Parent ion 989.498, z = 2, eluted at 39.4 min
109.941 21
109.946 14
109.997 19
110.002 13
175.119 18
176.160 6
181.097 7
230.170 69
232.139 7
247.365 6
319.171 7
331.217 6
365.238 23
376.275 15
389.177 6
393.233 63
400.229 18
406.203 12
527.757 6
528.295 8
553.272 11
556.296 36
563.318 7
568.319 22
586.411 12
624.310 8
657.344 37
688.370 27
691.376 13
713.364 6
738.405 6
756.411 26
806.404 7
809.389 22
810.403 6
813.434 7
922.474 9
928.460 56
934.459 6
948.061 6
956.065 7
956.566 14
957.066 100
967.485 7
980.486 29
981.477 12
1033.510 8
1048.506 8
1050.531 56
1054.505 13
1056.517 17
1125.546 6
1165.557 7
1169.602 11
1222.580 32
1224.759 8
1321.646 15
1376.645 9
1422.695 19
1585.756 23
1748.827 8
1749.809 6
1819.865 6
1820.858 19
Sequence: (tmt)-YYTVGDQIGQAFSSGR
Match probability: 99%
Modifications: a TMT 6/10/11-plex tag on the N-terminus | Molecular formula: C85[13C]4H133N22[15N]O28 | Theoretical neutral mass: 1976.9795 Da | Bond coverage: 14 of 15 | Protein: Flavin reductase family protein (DQK91_03870, A0A6P1ZL31) | Protein positions: 169-184 | Organism: Oceanidesulfovibrio marinus | Neutral mass: 1976.981 Da
Fragment ions: {"y1": 175.12, "tag ion": 230.17, "y2": 232.14, "y3": 319.17, "a1": 365.24, "y4-NH3": 389.18, "b1": 393.23, "y4": 406.20, "y5": 553.27, "b2": 556.30, "y6": 624.31, "b3": 657.34, "b4-H2O": 738.41, "b4": 756.41, "y8": 809.39, "b5": 813.43, "y9": 922.47, "b6": 928.46, "prec-H2O++": 980.49, "y10-NH3": 1033.51, "y10": 1050.53, "b7": 1056.52, "y11": 1165.56, "b8": 1169.60, "y12": 1222.58, "y13": 1321.65, "y14": 1422.70, "y15": 1585.76}

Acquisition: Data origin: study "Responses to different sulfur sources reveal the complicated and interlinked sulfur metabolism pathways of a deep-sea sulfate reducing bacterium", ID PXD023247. The sample is from Oceanidesulfovibrio marinus. The proteins underwent trypsin digestion. Instrument and fragmentation method: Q Exactive Plus, HCD.